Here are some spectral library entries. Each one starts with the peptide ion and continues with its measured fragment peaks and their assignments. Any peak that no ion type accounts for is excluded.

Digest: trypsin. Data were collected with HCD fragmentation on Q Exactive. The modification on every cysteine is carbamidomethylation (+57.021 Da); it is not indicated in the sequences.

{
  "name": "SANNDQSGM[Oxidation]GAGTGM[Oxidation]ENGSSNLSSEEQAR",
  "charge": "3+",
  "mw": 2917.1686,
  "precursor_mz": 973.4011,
  "ms2": {"806.36": [1.000, "y7"], "719.33": [0.453, "y6"], "919.45": [0.335, "y8"], "1120.52": [0.323, "y10"], "1033.49": [0.249, "y9"], "503.26": [0.205, "y4"], "1264.57": [0.196, "y12"], "374.21": [0.183, "y3"], "632.30": [0.153, "y5"], "175.12": [0.151, "y1"], "1207.55": [0.144, "y11"], "502.19": [0.124, "b5"], "246.16": [0.111, "y2"], "1378.62": [0.103, "y13"], "613.22": [0.083, "b6-NH3"], "131.08": [0.074, "a2"], "387.16": [0.070, "b4"], "159.08": [0.065, "b2"], "229.09": [0.065, "internal NN"], "1032.38": [0.060, "b11-NH3"], "485.17": [0.058, "b5-NH3"], "344.12": [0.056, "internal NND"], "788.35": [0.051, "y7-H2O"], "370.14": [0.051, "b4-NH3"], "700.26": [0.050, "b7-NH3"], "630.25": [0.050, "b6"], "1049.40": [0.049, "b11"], "205.06": [0.046, "internal GM[Oxidation]"], "273.12": [0.043, "b3"], "1103.50": [0.042, "y10-NH3"], "1361.59": [0.040, "y13-NH3"], "1507.66": [0.039, "y14"], "1031.39": [0.037, "b11-H2O"], "789.33": [0.037, "y7-NH3"], "926.89": [0.036, "y18-NH3++"], "484.18": [0.036, "b5-H2O"], "717.28": [0.035, "b7"], "904.31": [0.034, "b9-NH3"], "1016.46": [0.032, "y9-NH3"], "921.33": [0.030, "b9"], "1064.42": [0.029, "y21-NH3++"], "363.13": [0.029, "internal GTGM[Oxidation]"], "472.18": [0.027, "internal NNDQ"]}
}
How sure: confident, 99%

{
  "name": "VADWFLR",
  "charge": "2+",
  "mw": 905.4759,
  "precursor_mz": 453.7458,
  "ms2": {"143.12": [1.000, "a2"], "621.35": [0.952, "y4"], "736.38": [0.894, "y5"], "175.12": [0.784, "y1"], "807.41": [0.695, "y6"], "120.08": [0.504, "imm. F"], "171.11": [0.432, "b2"], "435.27": [0.386, "y3"], "274.12": [0.250, "internal DW-CO"], "302.11": [0.201, "internal DW"], "159.09": [0.200, "imm. W"], "288.20": [0.167, "y2"]}
}
How sure: confident, 99%

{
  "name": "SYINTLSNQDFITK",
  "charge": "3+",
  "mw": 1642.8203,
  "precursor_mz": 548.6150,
  "ms2": {"223.11": [1.000, "a2"], "248.16": [0.433, "y2"], "251.10": [0.389, "b2"], "136.08": [0.282, "imm. Y"], "952.47": [0.257, "y8"], "120.08": [0.225, "imm. F"], "129.10": [0.216, "y1-H2O"], "216.10": [0.211, "internal NT"], "147.11": [0.193, "y1"], "623.34": [0.189, "y5"], "508.31": [0.175, "y4"], "228.13": [0.174, "internal IN"], "579.28": [0.148, "b5"], "311.17": [0.132, "internal INT-H2O"], "561.27": [0.131, "b5-H2O"], "329.18": [0.129, "internal INT"], "361.24": [0.116, "y3"], "751.40": [0.113, "y6"], "865.44": [0.104, "y7"], "364.19": [0.102, "b3"], "230.15": [0.097, "y2-H2O"], "734.37": [0.095, "y6-NH3"], "935.44": [0.094, "y8-NH3"], "130.09": [0.093, "y1-NH3"], "187.14": [0.084, "internal TL-CO"], "215.14": [0.078, "internal TL"], "198.09": [0.076, "internal NT-H2O"], "202.08": [0.074, "internal SN"], "244.09": [0.070, "internal QD"], "478.23": [0.057, "b4"], "562.25": [0.057, "b5-NH3"], "263.10": [0.054, "internal DF"], "358.13": [0.053, "internal NQD"], "188.10": [0.051, "internal NT-CO"], "243.11": [0.043, "internal NQ"], "505.20": [0.042, "internal NQDF"], "391.16": [0.040, "internal QDF"], "235.11": [0.036, "internal DF-CO"]}
}
How sure: confident, 99%

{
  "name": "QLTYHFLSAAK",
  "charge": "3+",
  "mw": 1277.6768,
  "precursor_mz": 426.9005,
  "ms2": {"120.08": [1.000, "imm. F"], "110.07": [0.924, "imm. H"], "129.10": [0.675, "y1-H2O"], "147.11": [0.653, "y1"], "130.09": [0.545, "y1-NH3"], "376.22": [0.373, "y4"], "136.08": [0.368, "imm. Y"], "636.37": [0.355, "y6"], "387.22": [0.314, "y7++"], "218.15": [0.271, "y2"], "489.31": [0.228, "y5"], "313.16": [0.208, "b5-H2O++"], "625.31": [0.196, "b5-H2O"], "201.12": [0.156, "y2-NH3"], "386.69": [0.156, "b6-H2O++"], "773.42": [0.135, "y7"], "325.19": [0.135, "b3-H2O"], "402.18": [0.128, "internal TYH"], "626.30": [0.119, "b5-NH3"], "488.25": [0.118, "b4-H2O"], "180.10": [0.115, "y4-NH3++"], "214.16": [0.108, "a2"]}
}
How sure: confident, 99%